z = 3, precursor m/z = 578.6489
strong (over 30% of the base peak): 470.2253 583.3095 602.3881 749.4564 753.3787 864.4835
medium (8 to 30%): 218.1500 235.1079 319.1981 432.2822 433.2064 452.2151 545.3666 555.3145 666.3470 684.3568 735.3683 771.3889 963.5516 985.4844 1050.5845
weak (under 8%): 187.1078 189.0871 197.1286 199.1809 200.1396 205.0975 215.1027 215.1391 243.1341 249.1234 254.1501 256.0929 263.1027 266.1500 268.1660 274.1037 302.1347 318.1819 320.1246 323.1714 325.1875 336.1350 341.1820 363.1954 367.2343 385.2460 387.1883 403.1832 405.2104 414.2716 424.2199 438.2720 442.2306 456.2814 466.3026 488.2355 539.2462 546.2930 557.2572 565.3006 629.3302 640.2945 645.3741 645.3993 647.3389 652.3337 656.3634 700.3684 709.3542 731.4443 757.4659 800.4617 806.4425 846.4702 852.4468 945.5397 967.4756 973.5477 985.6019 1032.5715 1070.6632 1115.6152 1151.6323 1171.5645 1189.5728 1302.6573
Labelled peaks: internal-SV 187.1078, internal-TS 189.0871, b2 197.1286, y2-H2O 200.1396, internal-FG 205.0975, internal-VD 215.1027, internal-IT 215.1391, y2 218.1500, internal-DF-CO 235.1079, internal-EI 243.1341, b3 254.1501, internal-GSE-H2O 256.0929, internal-DF 263.1027, internal-GSE 274.1037, internal-SVD 302.1347, internal-FGI 318.1819, y3 319.1981, internal-DFG 320.1246, b4-H2O 323.1714, b4 341.1820, internal-GILT 385.2460, internal-GSEI 387.1883, internal-TSVD 403.1832, y4-H2O 414.2716, y4 432.2822, internal-DFGI 433.2064, a5 442.2306, b5-H2O 452.2151, b5 470.2253, y5 545.3666, a6 555.3145, b6-H2O 565.3006, b6 583.3095, y6 602.3881, a7 656.3634, b7-H2O 666.3470, b7 684.3568, y7-H2O 731.4443, y7 749.4564, b8-H2O 753.3787, b8 771.3889, y8-H2O 846.4702, b9-H2O 852.4468, y8 864.4835, y9-H2O 945.5397, y9 963.5516, b10-H2O 967.4756, b10 985.4844, y10-H2O 1032.5715, y10 1050.5845, y11 1151.6323, b12-H2O 1171.5645, b12 1189.5728, b13 1302.6573
Interpretation: PVGSEITSVDFGILTAK
Probability correct: 99%
Monoisotopic mass: 1732.9247 Da | Intensity explained: 88% | Organism: Saccharomyces cerevisiae

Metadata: Sample organism: Saccharomyces cerevisiae. The study asks whether structural motifs in yeast nucleoporins drive co-translational assembly of nuclear pore subcomplexes. Quantitative mass spectrometry of StrepII-tagged Nsp1 pull-downs compared complex composition between Nup57 wild-type and Nup57 mutant strains (alpha-beta domain deletion and CCS1 chimeras with Nup82). Conditions of this sample: material: affinity pull-down eluate. The digest was prepared with trypsin. The data come from Orbitrap Fusion Lumos. Multiply charged fragments may be listed at their singly charged m/z, since the data were charge-deconvoluted.